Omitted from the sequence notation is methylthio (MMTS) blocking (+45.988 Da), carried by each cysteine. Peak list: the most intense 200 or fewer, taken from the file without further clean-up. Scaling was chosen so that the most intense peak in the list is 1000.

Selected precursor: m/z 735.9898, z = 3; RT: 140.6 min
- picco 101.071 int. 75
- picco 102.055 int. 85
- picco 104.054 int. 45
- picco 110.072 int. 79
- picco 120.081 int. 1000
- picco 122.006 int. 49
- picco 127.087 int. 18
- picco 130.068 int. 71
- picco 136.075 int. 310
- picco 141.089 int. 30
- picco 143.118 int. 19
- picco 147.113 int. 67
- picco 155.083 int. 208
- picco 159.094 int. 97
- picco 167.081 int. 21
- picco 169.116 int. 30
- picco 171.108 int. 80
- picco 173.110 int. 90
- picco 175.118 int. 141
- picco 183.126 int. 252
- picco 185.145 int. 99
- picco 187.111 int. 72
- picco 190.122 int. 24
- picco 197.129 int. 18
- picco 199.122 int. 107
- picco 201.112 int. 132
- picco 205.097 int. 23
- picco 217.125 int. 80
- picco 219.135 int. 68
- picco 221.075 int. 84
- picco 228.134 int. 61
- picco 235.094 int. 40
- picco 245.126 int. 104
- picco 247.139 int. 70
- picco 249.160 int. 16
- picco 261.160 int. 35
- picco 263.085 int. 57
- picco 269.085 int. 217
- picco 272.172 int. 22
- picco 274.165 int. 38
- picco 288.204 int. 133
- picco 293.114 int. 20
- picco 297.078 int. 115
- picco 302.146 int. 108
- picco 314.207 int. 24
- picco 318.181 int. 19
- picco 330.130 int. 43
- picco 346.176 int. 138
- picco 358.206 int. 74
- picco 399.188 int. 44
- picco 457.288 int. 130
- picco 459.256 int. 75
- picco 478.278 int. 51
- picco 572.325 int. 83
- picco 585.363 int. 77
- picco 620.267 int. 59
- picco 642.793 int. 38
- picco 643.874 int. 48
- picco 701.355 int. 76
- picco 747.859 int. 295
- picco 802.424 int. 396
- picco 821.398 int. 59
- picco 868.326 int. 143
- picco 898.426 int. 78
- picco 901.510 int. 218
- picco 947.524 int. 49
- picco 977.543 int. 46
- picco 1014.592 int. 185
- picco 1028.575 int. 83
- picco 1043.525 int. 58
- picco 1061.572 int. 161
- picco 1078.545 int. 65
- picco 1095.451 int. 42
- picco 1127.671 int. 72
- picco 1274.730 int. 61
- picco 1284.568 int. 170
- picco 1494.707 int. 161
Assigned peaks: y1 +K = 147.113, y4 +GRP = 457.288, y5 +D = 572.325, y6 +E = 701.355, y9 +YIT = 1078.545, y11 +GC = 1284.568, y11^2+ = 642.793, y13 +PI = 1494.707, y13^2+ = 747.859, y14^2+ +F = 821.398, y16^2+ +PG = 898.426, b2 +FC = 297.078, imm E = 102.055, imm F = 120.081, imm Y = 136.075
Best match: FCNPGFPIGCYITEDGRPK - 99%
Modified residues: only the fixed ones
Monoisotopic mass: 2204.9516 Da
Precursor error: -1.8 ppm
Cleavages seen: 10 of 18
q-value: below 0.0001
Species: Gallus gallus
Precursor neutral mass: 2204.948 Da
Residues the ladder does not order: F1-C2, P4-G5, P7-I8, G9-C10, Y11-T13, G16-P18

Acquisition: Species sampled: Gallus gallus. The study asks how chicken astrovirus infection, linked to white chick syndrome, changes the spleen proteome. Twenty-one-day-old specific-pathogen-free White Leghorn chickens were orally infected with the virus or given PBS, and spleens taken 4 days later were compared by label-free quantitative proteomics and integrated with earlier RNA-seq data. Sample conditions: strain: specific-pathogen-free White Leghorn; material: spleen; time: 4 days post-infection. The protein sample was treated with trypsin for digestion. Acquired on Q Exactive.